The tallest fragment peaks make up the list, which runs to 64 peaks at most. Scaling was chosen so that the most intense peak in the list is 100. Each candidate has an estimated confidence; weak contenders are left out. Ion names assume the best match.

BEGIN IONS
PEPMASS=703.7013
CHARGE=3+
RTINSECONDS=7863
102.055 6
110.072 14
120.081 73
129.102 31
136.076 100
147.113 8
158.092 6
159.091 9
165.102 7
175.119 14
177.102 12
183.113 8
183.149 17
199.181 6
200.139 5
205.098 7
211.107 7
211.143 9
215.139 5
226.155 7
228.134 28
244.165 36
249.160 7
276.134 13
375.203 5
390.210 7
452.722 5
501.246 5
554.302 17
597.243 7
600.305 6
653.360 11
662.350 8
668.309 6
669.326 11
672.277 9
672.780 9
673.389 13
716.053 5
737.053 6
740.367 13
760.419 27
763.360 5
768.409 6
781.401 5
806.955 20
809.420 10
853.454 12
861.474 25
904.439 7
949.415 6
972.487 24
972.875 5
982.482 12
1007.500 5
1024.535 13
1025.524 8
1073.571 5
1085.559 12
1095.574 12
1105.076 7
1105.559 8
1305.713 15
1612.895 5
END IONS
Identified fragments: y1 at 147.113, y2 at 244.165, y7 at 673.389, y8 at 760.419, y9 at 861.474, y10 at 1024.535, b2 at 205.098, b6 at 662.350, b7 at 809.420, b8 at 972.487, b9 at 1085.559, y1-H2O at 129.102, y2-H2O at 226.155, y5-H2O 2+ at 249.160, y10-NH3 at 1007.500, a2 at 177.102, internal LP-CO at 183.149, internal LP at 211.143, immonium F at 120.081, immonium Y at 136.076
Peptide candidates:
1. GFTDKLFYIYTSGTTGLPK (secure)
Chemical formula: C100H149N21O29; Monoisotopic mass: 2108.0830 Da; Error: -0.4 ppm; Bond coverage: 10 of 18; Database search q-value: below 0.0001; Protein: Long-chain fatty acid transport protein 4 (Slc27a4, Q91VE0); Position in protein: 236-254; Stretches of unproven order: G1-F2, T3-L6, G13-L17
Another precursor seems to contribute: LNFQTPGM[+15.9949]ASHPPIPILELADHIER [z=4] - y1 at 175.119, b2 at 228.134, b3 at 375.203, y4 at 554.302, y6 at 740.367, y7 at 853.454, y9 at 1095.574, y11 at 1305.713

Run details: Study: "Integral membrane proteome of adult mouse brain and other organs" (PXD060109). The sample originates from Mus musculus. Enzyme used for proteolysis: trypsin.